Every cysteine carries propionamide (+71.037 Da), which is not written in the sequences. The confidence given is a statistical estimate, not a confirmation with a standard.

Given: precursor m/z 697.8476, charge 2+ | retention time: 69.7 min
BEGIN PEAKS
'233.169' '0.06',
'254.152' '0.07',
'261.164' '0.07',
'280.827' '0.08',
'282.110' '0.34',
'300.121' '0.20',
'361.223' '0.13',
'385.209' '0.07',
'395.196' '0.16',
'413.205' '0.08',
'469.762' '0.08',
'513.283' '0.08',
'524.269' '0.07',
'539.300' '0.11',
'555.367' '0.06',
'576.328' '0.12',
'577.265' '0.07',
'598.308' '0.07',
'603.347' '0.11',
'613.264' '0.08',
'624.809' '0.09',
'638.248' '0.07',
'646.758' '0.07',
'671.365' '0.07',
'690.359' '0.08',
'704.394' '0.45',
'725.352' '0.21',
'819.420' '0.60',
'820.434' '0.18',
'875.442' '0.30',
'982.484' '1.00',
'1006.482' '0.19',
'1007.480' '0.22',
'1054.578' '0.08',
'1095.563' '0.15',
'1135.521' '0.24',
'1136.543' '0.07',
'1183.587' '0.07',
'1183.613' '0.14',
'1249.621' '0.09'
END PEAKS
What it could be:
  DPSIYDTLESVR: 0.99
PTMs: none; Calculated mass: 1393.6725 Da; Precursor mass error: +5.8 ppm; Backbone bonds with an ion: 6 of 11; Taxon: Homo sapiens; Measured neutral mass: 1393.681 Da; Order not shown by the fragments: D1-S3, L8-E9, S10-R12
Annotated peaks:
m/z 282.110: b3-H2O
m/z 300.121: b3
m/z 361.223: y3
m/z 385.209: a4
m/z 395.196: b4-H2O
m/z 413.205: b4
m/z 603.347: y5
m/z 704.394: y6
m/z 819.420: y7
m/z 982.484: y8
m/z 1095.563: y9

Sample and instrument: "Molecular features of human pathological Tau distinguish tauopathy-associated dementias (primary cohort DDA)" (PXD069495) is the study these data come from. Sample organism: Homo sapiens. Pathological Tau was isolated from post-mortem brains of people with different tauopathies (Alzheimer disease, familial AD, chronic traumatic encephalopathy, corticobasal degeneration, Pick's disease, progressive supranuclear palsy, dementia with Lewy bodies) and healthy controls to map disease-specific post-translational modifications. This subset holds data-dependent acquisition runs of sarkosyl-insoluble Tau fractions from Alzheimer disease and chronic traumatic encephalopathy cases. Protein cleavage by trypsin. Instrument of acquisition: timsTOF Pro.